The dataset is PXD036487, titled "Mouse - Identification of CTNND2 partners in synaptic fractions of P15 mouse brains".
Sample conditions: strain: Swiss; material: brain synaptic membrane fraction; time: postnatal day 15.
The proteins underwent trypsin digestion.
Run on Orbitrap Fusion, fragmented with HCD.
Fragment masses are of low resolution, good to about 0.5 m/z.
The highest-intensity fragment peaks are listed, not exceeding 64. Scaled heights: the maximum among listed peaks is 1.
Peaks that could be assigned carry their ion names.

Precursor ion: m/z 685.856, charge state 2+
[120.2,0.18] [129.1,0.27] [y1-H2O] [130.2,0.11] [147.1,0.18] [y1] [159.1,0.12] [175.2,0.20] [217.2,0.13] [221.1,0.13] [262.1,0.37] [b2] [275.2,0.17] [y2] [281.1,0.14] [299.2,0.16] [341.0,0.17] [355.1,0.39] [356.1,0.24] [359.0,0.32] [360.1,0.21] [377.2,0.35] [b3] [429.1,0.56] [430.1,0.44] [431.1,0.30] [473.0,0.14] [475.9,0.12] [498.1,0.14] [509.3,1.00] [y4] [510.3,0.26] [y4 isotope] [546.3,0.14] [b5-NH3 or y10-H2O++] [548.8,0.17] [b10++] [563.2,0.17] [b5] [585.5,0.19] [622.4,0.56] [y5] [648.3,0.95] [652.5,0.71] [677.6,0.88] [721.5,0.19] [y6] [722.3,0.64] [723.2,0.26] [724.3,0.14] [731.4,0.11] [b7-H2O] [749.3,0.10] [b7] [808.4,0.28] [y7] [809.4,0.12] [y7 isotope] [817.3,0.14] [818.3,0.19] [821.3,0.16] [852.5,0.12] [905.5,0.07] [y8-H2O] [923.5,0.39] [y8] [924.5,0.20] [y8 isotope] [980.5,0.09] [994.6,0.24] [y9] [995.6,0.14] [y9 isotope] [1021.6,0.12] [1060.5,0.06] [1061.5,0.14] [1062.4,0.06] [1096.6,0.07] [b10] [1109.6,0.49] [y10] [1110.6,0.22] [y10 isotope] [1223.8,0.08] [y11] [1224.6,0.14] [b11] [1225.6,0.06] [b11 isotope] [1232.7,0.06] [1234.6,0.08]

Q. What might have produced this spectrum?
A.
  FNDADSVLPHKK 99%